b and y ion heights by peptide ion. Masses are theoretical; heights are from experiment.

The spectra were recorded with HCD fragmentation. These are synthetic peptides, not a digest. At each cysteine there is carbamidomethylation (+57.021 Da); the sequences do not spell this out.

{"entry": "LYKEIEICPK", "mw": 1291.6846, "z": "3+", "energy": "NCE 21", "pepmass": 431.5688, "mass_to_charge": [244.166,259.144,277.155,324.192,388.713,404.196,508.776,517.280,534.292,590.308,646.323,759.407,776.419,888.450], "I": [90,40,40,20,70,100,410,240,50,999,140,50,60,110], "annotation": ["y2","y4^2","b2","b5^2","b6^2","y3","y8^2","y4","b4","y9^2","y5","y6","b6","y7"]}

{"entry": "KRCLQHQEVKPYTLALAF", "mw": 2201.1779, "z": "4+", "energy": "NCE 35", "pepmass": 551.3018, "mass_to_charge": [166.086,237.123,412.221,476.251,523.277,540.772,556.959,558.318,590.306,594.654,618.333,654.354,686.377,690.382,702.880,784.412,823.436,834.936,891.478,926.996,951.494,1080.537,1179.605], "I": [999,190,80,90,10,90,30,10,110,70,70,90,40,70,10,30,40,20,30,70,10,10,20], "annotation": ["y1","y2","b6^2","b7^2","b12^3","b8^2","b13^3","b4","b9^2","b14^3","b15^3","b10^2","b5","y12^2","b11^2","b12^2","b6","b13^2","b14^2","b15^2","b7","b8","b9"]}

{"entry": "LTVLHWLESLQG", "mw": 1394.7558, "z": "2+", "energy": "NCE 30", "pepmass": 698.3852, "mass_to_charge": [159.095,204.098,215.139,314.207,317.182,375.719,404.214,496.782,533.257,540.298,564.350,596.840,750.430,863.514,969.479,992.556,1079.588,1192.672], "I": [50,999,290,30,140,30,30,90,30,160,410,20,589,430,30,639,799,130], "annotation": ["W immonium","y2","b2","b3","y3","b6^2","y4","b8^2","y5","b9^2","b5","b10^2","b6","b7","y8","b8","b9","b10"]}

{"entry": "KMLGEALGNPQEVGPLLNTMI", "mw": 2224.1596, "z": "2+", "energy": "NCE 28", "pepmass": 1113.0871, "mass_to_charge": [263.142,478.233,559.291,591.317,630.328,634.819,743.412,800.433,801.454,817.932,858.475,874.474,914.476,982.019,1139.588,1268.630,1311.698,1367.699,1424.720], "I": [182,182,182,114,182,114,409,250,250,250,545,204,999,340,250,318,159,681,272], "annotation": ["y2","y4","b5","y5","b6","b12^2","b7","b8","y7","b16^2","y8","b17^2","b9","b19^2","b11","b12","y12","b13","b14"]}

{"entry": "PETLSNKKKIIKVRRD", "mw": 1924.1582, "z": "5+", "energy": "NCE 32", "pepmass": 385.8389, "mass_to_charge": [134.045,227.103,273.161,290.146,328.150,337.209,342.870,343.229,385.928,393.751,428.626,441.234,450.293,460.957,466.640,495.651,514.340,533.346,578.388,642.435,690.932,699.457,742.973], "I": [60,739,50,110,899,420,50,40,60,999,240,130,839,310,280,989,819,300,849,290,70,110,130], "annotation": ["y1","b2","y4^2","y2","b3","y5^2","b9^3","y8^3","y9^3","y6^2","y10^3","b4","y7^2","b12^3","y11^3","y12^3","y8^2","y13^3","y9^2","y10^2","b12^2","y11^2","y12^2"]}